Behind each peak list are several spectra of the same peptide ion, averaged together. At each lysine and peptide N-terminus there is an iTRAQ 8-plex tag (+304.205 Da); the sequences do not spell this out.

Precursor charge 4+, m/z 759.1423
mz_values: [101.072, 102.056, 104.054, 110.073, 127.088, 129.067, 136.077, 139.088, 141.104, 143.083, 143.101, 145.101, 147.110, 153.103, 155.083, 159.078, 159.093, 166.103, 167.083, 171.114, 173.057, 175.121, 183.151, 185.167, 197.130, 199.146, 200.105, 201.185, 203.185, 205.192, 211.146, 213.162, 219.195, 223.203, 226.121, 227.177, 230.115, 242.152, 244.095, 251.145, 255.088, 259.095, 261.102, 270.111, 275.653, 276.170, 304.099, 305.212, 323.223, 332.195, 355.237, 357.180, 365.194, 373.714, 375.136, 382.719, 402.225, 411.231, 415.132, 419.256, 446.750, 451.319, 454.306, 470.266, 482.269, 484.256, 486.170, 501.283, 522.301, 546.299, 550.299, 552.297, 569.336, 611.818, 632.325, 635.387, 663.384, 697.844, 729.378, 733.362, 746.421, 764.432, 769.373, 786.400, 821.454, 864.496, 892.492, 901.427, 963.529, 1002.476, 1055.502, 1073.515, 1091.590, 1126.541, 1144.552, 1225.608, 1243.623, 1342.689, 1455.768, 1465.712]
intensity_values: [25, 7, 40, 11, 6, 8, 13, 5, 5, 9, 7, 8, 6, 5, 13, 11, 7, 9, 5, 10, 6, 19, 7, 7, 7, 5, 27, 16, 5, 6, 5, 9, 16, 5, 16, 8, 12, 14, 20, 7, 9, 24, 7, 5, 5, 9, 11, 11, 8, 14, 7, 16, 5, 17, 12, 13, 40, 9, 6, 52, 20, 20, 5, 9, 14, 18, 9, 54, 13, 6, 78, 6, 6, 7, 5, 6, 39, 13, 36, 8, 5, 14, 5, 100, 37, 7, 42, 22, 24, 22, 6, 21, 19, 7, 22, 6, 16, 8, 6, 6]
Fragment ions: 175.121 -> y1; 276.170 -> y2; 501.283 -> y4; 251.145 -> y4^2; 632.325 -> y5; 729.378 -> y6; 365.194 -> y6^2; 786.400 -> y7; 901.427 -> y8; 1002.476 -> y9; 1073.515 -> y10; 1144.552 -> y11; 1243.623 -> y12; 1342.689 -> y13; 1455.768 -> y14; 419.256 -> b1; 550.299 -> b2; 663.384 -> b3; 764.432 -> b4; 821.454 -> b5; 892.492 -> b6; 963.529 -> b7; 1091.590 -> b8; 1465.712 -> b12; 484.256 -> y4-NH3; 769.373 -> y7-NH3; 1055.502 -> y10-H2O; 1126.541 -> y11-H2O; 1225.608 -> y12-H2O; 746.421 -> b4-H2O; 522.301 -> a2; 635.387 -> a3; 864.496 -> a6; 127.088 -> int GP-CO; 129.067 -> int GA; 143.083 -> int AA; 155.083 -> int GP; 159.078 -> int TG; 171.114 -> int VA; 173.057 -> int DG; 185.167 -> int LV-CO; 199.146 -> int VV; 200.105 -> int AQ; 213.162 -> int LV; 226.121 -> int PQ; 227.177 -> int IL; 230.115 -> int QT; 242.152 -> int GAI; 244.095 -> int DGA; 270.111 -> int DGP; 304.099 -> int MDG; 355.237 -> int GAIL; 357.180 -> int DGAI; 375.136 -> int QMD; 101.072 -> imm(Q); 104.054 -> imm(M); 305.212 -> intact tag
Putative peptide: NMITGAAQMDGAILVVAATDGPMPQTR (confidence 99%)
Modified residues: only the fixed ones
Theoretical neutral mass: 3032.5400 Da
Bond coverage: 22 of 26

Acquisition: Species: Escherichia coli. Peptide fragmentation: HCD.